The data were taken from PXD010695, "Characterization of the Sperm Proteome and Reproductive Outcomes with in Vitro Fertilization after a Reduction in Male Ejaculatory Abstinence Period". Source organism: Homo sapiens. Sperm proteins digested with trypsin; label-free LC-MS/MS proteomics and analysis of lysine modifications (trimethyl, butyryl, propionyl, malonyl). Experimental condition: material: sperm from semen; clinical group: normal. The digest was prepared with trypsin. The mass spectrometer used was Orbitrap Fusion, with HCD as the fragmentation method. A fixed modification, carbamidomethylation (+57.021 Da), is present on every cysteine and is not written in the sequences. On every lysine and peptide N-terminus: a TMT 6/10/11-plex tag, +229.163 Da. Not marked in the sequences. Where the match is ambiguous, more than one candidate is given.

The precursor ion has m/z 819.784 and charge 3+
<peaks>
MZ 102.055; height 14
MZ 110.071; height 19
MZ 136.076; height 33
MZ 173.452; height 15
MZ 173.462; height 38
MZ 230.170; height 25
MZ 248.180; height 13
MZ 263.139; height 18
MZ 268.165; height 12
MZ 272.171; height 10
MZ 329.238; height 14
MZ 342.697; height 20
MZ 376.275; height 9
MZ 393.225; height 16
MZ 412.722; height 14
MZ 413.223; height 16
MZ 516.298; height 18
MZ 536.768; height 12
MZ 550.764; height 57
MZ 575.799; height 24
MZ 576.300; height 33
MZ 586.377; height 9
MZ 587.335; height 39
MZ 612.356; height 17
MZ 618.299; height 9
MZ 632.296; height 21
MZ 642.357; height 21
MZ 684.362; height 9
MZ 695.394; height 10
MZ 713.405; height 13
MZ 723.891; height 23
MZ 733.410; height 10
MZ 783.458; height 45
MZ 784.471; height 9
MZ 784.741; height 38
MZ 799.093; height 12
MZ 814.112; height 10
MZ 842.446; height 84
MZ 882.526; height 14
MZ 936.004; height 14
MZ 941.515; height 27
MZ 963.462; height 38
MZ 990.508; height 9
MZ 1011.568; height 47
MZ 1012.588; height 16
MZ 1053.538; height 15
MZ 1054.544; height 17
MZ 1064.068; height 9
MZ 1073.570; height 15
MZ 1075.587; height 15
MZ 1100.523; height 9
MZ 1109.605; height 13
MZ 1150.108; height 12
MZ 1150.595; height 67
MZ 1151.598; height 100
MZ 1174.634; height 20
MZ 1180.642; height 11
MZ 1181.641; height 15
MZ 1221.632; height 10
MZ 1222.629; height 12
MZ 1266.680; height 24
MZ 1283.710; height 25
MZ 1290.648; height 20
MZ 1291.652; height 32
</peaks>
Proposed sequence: TGQAPVVEYPICLVCLRPR (very high)
PTMs: only the fixed ones
Formula: C106[13C]4H182N29[15N]O29S2
Intensity explained: 30%
Bond coverage: 9 of 18
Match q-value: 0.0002
Fragment assignments: 1011.568 -> b8 | 783.458 -> b6 | 587.335 -> b4 | 136.076 -> Imm-Y | 1283.710 -> y10 | 230.170 -> whole tag | 1266.680 -> y10-NH3 | 723.891 -> y11 2+ | 642.357 -> y10 2+ | 1174.634 -> b9 | 516.298 -> b3 | 1073.570 -> y8 | 882.526 -> b7 | 102.055 -> Imm-E | 936.004 -> y15 2+ | 268.165 -> int APV | 272.171 -> y2 | 814.112 -> parent-NH3 3+ | 1064.068 -> y18 2+ | 684.362 -> y5-NH3